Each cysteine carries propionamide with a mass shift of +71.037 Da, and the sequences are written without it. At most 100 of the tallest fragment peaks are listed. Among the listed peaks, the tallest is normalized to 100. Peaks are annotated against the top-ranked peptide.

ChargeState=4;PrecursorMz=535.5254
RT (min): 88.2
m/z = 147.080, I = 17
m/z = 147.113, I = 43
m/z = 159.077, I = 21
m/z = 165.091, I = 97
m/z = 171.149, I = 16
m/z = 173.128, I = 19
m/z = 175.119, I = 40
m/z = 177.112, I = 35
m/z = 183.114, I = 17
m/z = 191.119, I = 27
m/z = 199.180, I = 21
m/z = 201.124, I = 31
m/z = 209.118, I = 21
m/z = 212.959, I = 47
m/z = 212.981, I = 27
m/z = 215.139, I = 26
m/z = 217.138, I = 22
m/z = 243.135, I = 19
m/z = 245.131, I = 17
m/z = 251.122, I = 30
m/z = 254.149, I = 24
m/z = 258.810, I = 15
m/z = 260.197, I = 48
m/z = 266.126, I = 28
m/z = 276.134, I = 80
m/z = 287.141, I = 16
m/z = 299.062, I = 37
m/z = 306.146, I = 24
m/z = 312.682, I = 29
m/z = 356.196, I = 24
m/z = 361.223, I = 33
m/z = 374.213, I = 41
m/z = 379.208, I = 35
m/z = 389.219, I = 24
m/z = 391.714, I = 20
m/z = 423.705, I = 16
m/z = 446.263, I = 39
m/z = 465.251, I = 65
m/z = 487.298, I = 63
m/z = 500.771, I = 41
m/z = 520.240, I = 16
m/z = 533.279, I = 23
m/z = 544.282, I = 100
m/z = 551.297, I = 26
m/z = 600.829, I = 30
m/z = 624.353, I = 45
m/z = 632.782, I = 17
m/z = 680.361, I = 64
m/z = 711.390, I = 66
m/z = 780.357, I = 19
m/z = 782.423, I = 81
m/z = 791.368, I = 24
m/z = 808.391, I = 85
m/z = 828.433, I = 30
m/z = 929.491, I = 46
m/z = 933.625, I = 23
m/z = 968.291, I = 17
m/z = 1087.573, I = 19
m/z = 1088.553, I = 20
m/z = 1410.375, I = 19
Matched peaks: 175.119: y1 +R | 374.213: y3 +QA | 487.298: y4 +I | 624.353: y5 +H | 312.682: y5^2+ | 711.390: y6 +S | 356.196: y6^2+ | 782.423: y7 +A | 391.714: y7^2+ | 929.491: y8 +F | 465.251: y8^2+ | 500.771: y9^2+ +A | 1087.573: y10 +S | 544.282: y10^2+ | 600.829: y11^2+ +L | 266.126: b3 +GAH | 379.208: b4 +L | 551.297: b6 +TA | 808.391: b8 +QE | 533.279: b6-18 | 791.368: b8-17 | 159.077: internal SA | 173.128: internal LS-28 | 183.114: internal LS-18 | 201.124: internal LS | 215.139: internal LT | 217.138: internal ML-28 | 245.131: internal ML | 306.146: internal SAF
Likeliest peptide: GAHLTAQEMLSAFASHIQAR (near certain)
Modifications: none
Chemical formula: C92H147N29O28S
Calculated mass: 2138.0691 Da
Bonds covered: 14 of 19
Precursor neutral mass: 2138.072 Da
Order taken from the database: G1-H3, T5-A6, Q7-E8, Q18-A19

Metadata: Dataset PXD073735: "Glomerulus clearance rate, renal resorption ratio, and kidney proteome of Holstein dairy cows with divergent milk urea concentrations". Sample: Bos taurus. Sample conditions: strain: German Holstein; material: kidney cortex and medulla; medium: total mixed ration, 15% crude protein. The protein sample was treated with trypsin for digestion. Mass spectrometer used: Q Exactive HF.